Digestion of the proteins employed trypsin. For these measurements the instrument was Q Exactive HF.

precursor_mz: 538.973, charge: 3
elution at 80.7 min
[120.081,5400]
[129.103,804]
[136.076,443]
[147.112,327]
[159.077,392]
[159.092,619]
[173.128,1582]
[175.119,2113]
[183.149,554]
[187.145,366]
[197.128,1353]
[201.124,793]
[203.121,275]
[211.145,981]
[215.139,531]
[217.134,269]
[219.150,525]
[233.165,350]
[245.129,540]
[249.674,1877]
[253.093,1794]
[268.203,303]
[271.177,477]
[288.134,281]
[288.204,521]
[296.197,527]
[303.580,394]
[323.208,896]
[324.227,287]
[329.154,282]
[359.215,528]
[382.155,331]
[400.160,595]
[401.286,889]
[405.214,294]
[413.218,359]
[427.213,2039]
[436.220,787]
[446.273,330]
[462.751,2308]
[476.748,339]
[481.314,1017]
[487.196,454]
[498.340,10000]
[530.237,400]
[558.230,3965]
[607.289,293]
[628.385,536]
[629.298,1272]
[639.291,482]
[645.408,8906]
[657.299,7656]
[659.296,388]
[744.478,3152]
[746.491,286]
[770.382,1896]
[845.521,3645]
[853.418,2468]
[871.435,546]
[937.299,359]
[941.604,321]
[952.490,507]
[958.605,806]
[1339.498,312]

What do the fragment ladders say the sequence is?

Neutral precursor mass: 1613.897 Da, from m/z 538.973 at charge 3+.

Stepping through the y ions from the C-terminus, beginning from water plus a proton (19.018):
y1 175.119: +156.101 = R
y2 288.204: +113.085 = L/I
y3 401.286: +113.082 = L/I
y4 498.340: +97.054 = P
y5 645.408: +147.068 = F
y6 744.478: +99.070 = V
y7 845.521: +101.043 = T
y8 958.605: +113.084 = L/I
Taking the last y ion from MH+ leaves 656.30 = a stretch that the mass alone does not identify

b ions, from the N-terminus, starting at a proton (1.007):
b2 253.093: +252.086 = a gap (could be D + H, in either order)
b3 400.160: +147.067 = F
b4 487.196: +87.036 = S
b5 558.230: +71.034 = A
b6 657.299: +99.069 = V
b7 770.382: +113.083 = L/I
b8 871.435: +101.053 = T

These steps get as far as {252.086}FSAVLTVFPLLR, leaving the gaps open. Mass does not tell L from I, so L stands for either.

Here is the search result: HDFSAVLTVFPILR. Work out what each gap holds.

252.086: HD, 252.086 by calculation
The peptide's calculated mass is 1613.893 Da.

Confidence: almost certain, 99%
Fragment annotation:
120.081 → imm(F)
159.077 → int. SA
173.128 → int. TV-CO
175.119 → y1
183.149 → int. PI-CO
187.145 → int. LT-CO
197.128 → int. LT-H2O
201.124 → int. TV
211.145 → int. PI
215.139 → int. LT
217.134 → int. FP-CO
245.129 → int. FP
249.674 → y4++
253.093 → b2
271.177 → y2-NH3
288.204 → y2
323.208 → y5++
324.227 → int. PIL
329.154 → b6++
382.155 → b3-H2O
400.160 → b3
401.286 → y3
405.214 → int. FSAV
427.213 → b8-H2O++
436.220 → b8++
476.748 → b9-H2O++
481.314 → y4-NH3
487.196 → b4
498.340 → y4
530.237 → a5
558.230 → b5
628.385 → y5-NH3
639.291 → b6-H2O
645.408 → y5
657.299 → b6
744.478 → y6
770.382 → b7
845.521 → y7
853.418 → b8-H2O
871.435 → b8
952.490 → b9-H2O
958.605 → y8